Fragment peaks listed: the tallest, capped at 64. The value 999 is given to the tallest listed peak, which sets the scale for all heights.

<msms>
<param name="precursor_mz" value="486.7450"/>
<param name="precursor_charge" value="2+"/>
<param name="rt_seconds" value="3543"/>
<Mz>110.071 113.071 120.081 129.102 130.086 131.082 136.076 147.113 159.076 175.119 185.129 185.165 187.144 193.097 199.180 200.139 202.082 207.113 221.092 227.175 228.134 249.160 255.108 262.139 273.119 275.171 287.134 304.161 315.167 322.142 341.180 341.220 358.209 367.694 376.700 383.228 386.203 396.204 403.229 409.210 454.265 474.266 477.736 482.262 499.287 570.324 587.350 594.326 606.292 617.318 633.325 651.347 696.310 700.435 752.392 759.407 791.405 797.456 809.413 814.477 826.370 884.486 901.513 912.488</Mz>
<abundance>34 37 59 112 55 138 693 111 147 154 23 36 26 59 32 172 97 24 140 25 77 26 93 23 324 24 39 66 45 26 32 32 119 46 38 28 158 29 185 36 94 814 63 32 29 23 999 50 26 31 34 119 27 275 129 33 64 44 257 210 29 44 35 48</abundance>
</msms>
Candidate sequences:
1) YGTKNFDK (fair)
Labelled peaks:
mz,ion
120.081,immonium F
129.102,y1-H2O
130.086,y1-NH3
136.076,immonium Y
147.113,y1
193.097,a2
221.092,b2
262.139,y2
322.142,b3
367.694,y6-H2O²⁺
376.700,y6²⁺
396.204,y7-H2O²⁺
409.210,y3
477.736,prec-H2O²⁺
651.347,y5
752.392,y6
791.405,y7-H2O
809.413,y7
826.370,b7

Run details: The proteins underwent trypsin digestion. Peptides were fragmented with HCD and the spectra were recorded on Orbitrap Exploris 480.